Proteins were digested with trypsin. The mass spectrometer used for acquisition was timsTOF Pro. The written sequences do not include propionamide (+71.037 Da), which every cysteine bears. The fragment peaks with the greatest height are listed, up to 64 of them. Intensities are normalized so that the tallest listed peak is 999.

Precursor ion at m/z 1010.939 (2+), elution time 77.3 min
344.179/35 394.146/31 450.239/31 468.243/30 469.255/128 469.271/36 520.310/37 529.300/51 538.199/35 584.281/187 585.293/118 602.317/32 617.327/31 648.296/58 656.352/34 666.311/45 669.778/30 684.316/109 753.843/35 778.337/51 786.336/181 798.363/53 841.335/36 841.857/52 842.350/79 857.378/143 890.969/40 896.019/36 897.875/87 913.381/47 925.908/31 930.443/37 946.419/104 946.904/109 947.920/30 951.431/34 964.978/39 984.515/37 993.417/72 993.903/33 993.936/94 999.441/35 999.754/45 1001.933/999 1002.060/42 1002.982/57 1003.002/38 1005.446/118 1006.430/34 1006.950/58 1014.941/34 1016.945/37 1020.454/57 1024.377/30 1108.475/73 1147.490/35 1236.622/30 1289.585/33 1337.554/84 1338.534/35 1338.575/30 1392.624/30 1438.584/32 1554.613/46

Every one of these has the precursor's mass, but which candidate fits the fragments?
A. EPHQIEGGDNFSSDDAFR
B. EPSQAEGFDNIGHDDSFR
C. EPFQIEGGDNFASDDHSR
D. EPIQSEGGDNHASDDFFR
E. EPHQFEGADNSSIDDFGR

Option D.

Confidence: 99%
Identified fragments:
y3: 469.255
y4: 584.281
y6: 786.336
y7: 857.378
y9: 1108.475
y12: 1337.554
y15++: 841.335
y16++: 897.875
y17++: 946.419
b4: 468.243
b6: 684.316
b8: 798.363
b9: 913.381
b4-H2O: 450.239
b6-H2O: 666.311
p-H2O++: 1001.933